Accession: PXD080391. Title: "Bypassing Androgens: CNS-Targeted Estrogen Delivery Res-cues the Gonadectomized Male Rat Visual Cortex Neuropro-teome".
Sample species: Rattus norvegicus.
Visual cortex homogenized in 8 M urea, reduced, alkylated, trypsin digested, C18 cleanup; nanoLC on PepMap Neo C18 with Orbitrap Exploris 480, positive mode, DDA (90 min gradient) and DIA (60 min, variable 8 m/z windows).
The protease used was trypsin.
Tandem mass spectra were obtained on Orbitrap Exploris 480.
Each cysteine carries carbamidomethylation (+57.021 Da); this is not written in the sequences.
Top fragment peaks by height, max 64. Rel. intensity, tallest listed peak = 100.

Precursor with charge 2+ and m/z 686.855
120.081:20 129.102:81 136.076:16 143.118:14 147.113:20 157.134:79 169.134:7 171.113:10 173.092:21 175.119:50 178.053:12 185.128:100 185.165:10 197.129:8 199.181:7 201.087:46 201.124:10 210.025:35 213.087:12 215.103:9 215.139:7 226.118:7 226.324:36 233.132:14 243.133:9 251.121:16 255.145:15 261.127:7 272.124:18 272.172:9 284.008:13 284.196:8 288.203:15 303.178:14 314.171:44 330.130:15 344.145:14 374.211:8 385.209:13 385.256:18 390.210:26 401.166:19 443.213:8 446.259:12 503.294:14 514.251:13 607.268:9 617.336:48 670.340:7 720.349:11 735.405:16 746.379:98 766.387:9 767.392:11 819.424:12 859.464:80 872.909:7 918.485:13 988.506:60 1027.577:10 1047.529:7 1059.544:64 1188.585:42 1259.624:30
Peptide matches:
* IAEAEIENLSGAR [firm, 99%]
Molecular formula: C57H97N17O22
Theoretical neutral mass: 1371.6994 Da
Explained intensity: 62%
Bonds covered: 11 of 12
Labelled peaks:
mz,ion
157.134,a2
173.092,internal AE-CO
175.119,y1
185.128,b2
201.087,internal AE
201.124,internal LS
215.139,internal EI-CO
243.133,internal EI
272.124,internal AEA
303.178,y3
314.171,b3
330.130,internal EAE
385.209,b4
390.210,y4
401.166,internal AEAE
443.213,internal EAEI
503.294,y5
514.251,b5
617.336,y6
746.379,y7
859.464,y8
988.506,y9
1059.544,y10
1188.585,y11
1259.624,y12